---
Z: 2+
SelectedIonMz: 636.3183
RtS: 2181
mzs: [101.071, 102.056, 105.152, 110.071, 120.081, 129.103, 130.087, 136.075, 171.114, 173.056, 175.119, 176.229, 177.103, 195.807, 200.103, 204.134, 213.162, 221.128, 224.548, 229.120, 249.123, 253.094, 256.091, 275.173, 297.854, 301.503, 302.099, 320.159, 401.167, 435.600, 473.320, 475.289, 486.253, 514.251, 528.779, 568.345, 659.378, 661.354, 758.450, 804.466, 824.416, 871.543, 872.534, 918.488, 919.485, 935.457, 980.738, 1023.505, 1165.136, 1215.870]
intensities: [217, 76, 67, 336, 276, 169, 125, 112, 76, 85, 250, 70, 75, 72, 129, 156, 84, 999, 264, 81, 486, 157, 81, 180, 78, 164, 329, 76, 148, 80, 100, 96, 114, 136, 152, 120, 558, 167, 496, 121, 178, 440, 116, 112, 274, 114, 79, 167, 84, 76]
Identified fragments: no assignments
Sequences that fit: no peptide assigned

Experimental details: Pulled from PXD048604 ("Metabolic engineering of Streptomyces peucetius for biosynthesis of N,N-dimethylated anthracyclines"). The origin of the sample is Streptomyces peucetius subsp. caesius. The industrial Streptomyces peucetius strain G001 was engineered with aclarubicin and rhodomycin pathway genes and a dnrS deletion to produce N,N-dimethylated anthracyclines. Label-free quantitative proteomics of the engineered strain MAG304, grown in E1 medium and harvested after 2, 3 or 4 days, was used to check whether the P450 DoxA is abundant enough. The protein sample was treated with trypsin for digestion. Spectra were recorded on Q Exactive HF using HCD fragmentation.